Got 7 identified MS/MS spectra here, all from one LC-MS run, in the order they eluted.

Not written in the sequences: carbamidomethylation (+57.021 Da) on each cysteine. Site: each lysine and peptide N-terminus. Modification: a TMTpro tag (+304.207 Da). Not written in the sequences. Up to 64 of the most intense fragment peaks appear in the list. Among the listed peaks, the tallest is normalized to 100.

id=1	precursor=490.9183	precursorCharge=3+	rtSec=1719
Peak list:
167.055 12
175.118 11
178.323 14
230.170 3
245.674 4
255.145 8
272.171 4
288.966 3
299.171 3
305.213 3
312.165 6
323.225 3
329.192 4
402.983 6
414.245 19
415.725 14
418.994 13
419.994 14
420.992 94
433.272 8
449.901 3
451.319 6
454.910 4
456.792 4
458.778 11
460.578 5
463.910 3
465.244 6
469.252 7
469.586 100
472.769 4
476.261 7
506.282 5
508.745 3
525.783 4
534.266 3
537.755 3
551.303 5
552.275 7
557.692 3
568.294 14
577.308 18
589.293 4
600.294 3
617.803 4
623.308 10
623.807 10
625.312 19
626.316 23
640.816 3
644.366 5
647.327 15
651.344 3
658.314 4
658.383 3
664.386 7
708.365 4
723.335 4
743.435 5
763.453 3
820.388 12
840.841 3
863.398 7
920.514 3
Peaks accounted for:
y1 175.118
y2-NH3 255.145
y2 272.171
whole tag 305.213
y3-NH3 312.165
y3 329.192
precursor-CH4SO+++ 469.586
y4 476.261
y5 577.308
b8++ 600.294
y8 863.398
Top hit: M(+15.99)RGNDTFGPR
Est. probability: 0.90
Looks chimeric with: QM(+15.99)QVLHPAAR, charge 3, m/z 490.94; its peaks: y4 414.245, y5 551.303, y6 664.386, b3 708.365, y7 763.453, b5 920.514

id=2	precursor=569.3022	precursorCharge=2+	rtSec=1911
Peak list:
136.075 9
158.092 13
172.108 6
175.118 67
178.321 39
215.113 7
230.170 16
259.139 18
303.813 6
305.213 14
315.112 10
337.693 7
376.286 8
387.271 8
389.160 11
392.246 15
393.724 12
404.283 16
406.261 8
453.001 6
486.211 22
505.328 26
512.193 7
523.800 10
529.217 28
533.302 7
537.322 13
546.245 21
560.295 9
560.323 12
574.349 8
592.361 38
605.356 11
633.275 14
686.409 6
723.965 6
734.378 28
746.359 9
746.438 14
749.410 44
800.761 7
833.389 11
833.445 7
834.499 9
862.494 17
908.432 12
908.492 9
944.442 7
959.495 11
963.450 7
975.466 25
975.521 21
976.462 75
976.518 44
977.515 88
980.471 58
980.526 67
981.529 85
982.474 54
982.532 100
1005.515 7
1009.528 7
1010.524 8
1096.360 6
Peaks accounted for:
y1-NH3 158.092
y1 175.118
y2-NH3 215.113
whole tag 305.213
b1 392.246
b2 505.328
y5-NH3 529.217
y5 546.245
precursor-H2O++ 560.295
b3-H2O 574.349
b3 592.361
y6 633.275
y7 746.359
b5 746.438
Top hit: SLSPGCGR
Est. probability: 0.99

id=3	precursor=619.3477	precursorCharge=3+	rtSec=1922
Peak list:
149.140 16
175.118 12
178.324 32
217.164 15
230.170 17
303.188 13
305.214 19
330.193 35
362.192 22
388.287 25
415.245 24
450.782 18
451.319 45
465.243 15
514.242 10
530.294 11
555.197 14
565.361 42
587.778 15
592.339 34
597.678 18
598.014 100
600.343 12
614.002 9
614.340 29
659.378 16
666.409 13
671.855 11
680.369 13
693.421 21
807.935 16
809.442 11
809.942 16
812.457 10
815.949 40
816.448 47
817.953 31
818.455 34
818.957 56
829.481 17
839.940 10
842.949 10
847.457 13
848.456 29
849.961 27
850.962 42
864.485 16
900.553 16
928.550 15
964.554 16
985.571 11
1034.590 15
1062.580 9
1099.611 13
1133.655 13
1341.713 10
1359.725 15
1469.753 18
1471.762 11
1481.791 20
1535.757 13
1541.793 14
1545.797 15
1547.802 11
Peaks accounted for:
whole tag 305.214
b3++ 362.192
y1 451.319
y2 565.361
precursor-CH4SO+++ 598.014
b3-CH4SO 659.378
y3 693.421
b5-CH4SO 829.481
y5-NH3 847.457
y5 864.485
b6-CH4SO 928.550
b7-CH4SO 985.571
y7 1034.590
b8-CH4SO 1099.611
y8 1133.655
b10-CH4SO 1341.713
Top hit: RM(+15.99)DVAVGNQNK
Est. probability: 0.90

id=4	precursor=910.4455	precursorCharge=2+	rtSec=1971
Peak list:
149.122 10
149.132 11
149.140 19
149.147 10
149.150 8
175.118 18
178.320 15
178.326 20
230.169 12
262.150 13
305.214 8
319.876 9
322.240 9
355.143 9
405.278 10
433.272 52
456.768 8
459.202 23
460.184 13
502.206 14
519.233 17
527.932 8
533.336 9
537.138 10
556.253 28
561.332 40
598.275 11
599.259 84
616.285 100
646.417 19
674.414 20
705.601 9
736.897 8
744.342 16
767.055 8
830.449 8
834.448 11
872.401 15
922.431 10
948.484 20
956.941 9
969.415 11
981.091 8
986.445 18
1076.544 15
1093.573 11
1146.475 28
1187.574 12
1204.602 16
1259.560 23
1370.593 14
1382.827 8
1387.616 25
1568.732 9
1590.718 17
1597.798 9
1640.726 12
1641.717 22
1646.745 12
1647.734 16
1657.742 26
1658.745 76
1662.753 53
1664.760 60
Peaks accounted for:
y1 175.118
y2 262.150
whole tag 305.214
int(PPC) 355.143
a1 405.278
b1 433.272
y4-NH3 502.206
y4 519.233
a2 533.336
b2 561.332
y5-H2O 598.275
y5-NH3 599.259
y5 616.285
a3 646.417
b3 674.414
y6 744.342
b4 834.448
y7 872.401
b5 948.484
y8-NH3 969.415
y8 986.445
b6 1076.544
y9 1146.475
b7-NH3 1187.574
b7 1204.602
y10 1259.560
y11-NH3 1370.593
y11 1387.616
Top hit: QQICNQQPPCSR
Est. probability: 0.99

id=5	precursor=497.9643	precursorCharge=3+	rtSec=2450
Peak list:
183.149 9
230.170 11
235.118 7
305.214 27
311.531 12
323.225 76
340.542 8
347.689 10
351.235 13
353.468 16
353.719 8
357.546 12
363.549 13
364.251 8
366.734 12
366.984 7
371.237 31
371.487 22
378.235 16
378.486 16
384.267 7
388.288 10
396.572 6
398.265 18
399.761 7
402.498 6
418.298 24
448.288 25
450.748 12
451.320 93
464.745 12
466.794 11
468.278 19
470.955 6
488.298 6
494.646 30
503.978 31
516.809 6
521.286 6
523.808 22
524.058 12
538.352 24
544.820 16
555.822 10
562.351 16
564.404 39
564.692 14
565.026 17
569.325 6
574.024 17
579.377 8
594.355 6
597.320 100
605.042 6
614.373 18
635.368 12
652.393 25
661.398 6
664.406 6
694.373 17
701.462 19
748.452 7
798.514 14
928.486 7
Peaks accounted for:
whole tag 305.214
y3++ 351.235
y4++ 399.761
y5++ 448.288
y1 451.320
b5++ 464.745
b1 468.278
b6++ 521.286
y2 564.404
a2 569.325
b2 597.320
b3 694.373
y3 701.462
y4 798.514
b5 928.486
Top hit: YEPPHIK
Est. probability: 0.99

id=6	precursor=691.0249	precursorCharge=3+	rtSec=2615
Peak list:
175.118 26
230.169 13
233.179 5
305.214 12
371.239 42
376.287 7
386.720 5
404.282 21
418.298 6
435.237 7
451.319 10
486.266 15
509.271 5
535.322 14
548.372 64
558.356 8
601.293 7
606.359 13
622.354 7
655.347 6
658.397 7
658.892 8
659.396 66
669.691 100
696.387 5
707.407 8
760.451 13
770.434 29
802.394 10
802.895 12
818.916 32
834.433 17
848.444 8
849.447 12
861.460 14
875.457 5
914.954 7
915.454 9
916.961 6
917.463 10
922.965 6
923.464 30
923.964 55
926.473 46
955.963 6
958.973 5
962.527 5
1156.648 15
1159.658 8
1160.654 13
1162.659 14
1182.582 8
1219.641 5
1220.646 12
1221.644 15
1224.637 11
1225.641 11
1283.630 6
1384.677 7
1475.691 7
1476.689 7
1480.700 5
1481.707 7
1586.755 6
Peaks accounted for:
y1 175.118
whole tag 305.214
y3-CH4SO 371.239
a1 376.287
b1 404.282
y3 435.237
y4-CH4SO 486.266
b2 535.322
y5-CH4SO 601.293
b3 606.359
precursor-CH4SO+++ 669.691
b4 707.407
b13++ 818.916
b14++ 875.457
Top hit: VMATTGGTNLRDDIM(+15.99)R
Est. probability: 0.90

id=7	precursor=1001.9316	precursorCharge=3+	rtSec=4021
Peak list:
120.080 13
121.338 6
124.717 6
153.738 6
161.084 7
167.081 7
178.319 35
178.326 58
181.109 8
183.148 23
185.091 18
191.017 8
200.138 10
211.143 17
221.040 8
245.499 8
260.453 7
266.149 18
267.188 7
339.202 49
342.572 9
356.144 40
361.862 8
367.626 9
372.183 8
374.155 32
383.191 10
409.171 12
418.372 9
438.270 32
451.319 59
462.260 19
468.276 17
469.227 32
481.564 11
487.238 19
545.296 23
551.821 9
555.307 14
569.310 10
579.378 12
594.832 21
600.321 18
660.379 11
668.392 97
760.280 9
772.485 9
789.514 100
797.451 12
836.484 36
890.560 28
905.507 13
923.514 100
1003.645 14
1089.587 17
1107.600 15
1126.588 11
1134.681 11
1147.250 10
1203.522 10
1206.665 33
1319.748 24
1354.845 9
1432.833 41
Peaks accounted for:
int(SP-H2O) 167.081
int(LP-CO) 183.148
int(SP) 185.091
int(LP) 211.143
int(PIQ) 339.202
int(PIQV) 438.270
y1 451.319
b1 468.276
b2 555.307
int(PIQVM) 569.310
y2 579.378
b3 668.392
y4-NH3 772.485
y4 789.514
b5 836.484
y5 890.560
b6-H2O 905.507
b6 923.514
y6 1003.645
b8-H2O 1089.587
b8 1107.600
y7 1134.681
b9 1206.665
b10 1319.748
b11 1432.833
Top hit: YSLPASPSVILPIQVMLTPLQK
Est. probability: 0.99

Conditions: Source species: Homo sapiens. The study tests whether the multi-kinase inhibitor Regorafenib acts through DHODH inhibition in neuroblastoma. Proteomes of SK-N-BE(2)C cells treated with Regorafenib or DMSO were compared with DHODH shRNA knockdown and LacZ control cells, three biological replicates each. All samples were multiplexed in one TMTpro 18-plex set and fractionated. Sample conditions: strain: SK-N-BE(2)C; material: cells; medium: DMEM with 10% fetal bovine serum; mixed conditions: Regorafenib vs DMSO vehicle, DHODH shRNA knockdown vs LacZ control; fraction: fraction 7. The proteins had been digested by trypsin. MS2 spectra: HCD, acquired on Orbitrap Fusion Lumos.